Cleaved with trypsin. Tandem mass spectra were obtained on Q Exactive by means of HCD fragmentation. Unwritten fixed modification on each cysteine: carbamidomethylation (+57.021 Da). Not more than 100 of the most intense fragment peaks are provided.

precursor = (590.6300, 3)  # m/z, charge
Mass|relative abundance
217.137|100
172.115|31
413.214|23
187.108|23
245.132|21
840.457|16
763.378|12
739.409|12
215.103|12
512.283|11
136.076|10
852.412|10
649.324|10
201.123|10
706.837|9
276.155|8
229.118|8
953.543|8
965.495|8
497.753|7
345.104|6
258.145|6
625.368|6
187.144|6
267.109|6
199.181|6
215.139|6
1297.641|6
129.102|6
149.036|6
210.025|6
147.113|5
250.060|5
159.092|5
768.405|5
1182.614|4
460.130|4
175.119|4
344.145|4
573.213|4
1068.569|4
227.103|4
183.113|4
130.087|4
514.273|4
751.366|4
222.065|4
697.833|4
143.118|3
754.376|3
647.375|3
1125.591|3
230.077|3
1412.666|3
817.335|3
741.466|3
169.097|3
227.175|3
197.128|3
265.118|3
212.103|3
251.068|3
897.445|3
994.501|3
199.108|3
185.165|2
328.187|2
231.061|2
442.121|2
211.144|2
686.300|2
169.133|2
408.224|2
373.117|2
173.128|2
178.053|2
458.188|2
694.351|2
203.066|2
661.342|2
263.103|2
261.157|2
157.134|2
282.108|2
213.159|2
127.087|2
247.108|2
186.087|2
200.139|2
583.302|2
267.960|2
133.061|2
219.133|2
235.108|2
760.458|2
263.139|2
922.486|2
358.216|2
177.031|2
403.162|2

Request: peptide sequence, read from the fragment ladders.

The precursor has m/z 590.6300 and charge 3+, which gives a neutral mass of 1768.868 Da.

y series | from C-terminus | start H2O + H+ (19.018):
y1 147.113: +128.095 = K
y2 276.155: +129.042 = E
y3 413.214: +137.059 = H
y4 512.283: +99.069 = V
y5 625.368: +113.085 = L/I
y6 739.409: +114.041 = N
y7 840.457: +101.048 = T
y8 953.543: +113.086 = L/I
y9 1068.569: +115.026 = D
y10 1125.591: +57.022 = G
y11 1182.614: +57.023 = G
y12 1297.641: +115.027 = D
y13 1412.666: +115.025 = D
From the last y ion up to MH+: 357.21 = an unassigned stretch

In the b series, reading runs from the N-terminus and begins at a proton (1.007):
b2 245.132: +244.125 = a gap consistent with F + P, or L/I + M
b3 358.216: +113.084 = L/I
b 817.335: +459.119 = an unassigned stretch

Result: (244.125 Da)LDDGGDLTNLVHEK, incomplete where a mass is shown. L = Leu or Ile.

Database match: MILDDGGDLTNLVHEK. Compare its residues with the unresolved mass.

- MI: calculated 244.125, observed 244.125
Total: 1768.867 Da calculated, 1768.868 Da from the precursor.

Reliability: 0.99
Fragment matches: y1-H2O 129.102 | y1-NH3 130.087 | y1 147.113 | int. LV-CO 185.165 | int. LT-CO 187.144 | int. LT-H2O 197.128 | int. IL-CO 199.181 | int. LD-CO 201.123 | int. DD-CO 203.066 | int. LV 213.159 | int. LT 215.139 | a2 217.137 | int. IL 227.175 | int. LD 229.118 | int. DGG 230.077 | int. DD 231.061 | b2 245.132 | y2-H2O 258.145 | int. HE 267.109 | y2 276.155 | int. LDD 344.145 | int. DDGG 345.104 | b3 358.216 | y3 413.214 | y4 512.283 | y11-NH3^2+ 583.302 | y5 625.368 | y12^2+ 649.324 | y13-H2O^2+ 697.833 | y13^2+ 706.837 | y6 739.409 | y14-H2O^2+ 754.376 | y14^2+ 763.378 | b8 817.335 | y7 840.457 | y8 953.543 | y9 1068.569 | y10 1125.591 | y11 1182.614 | y12 1297.641 | y13 1412.666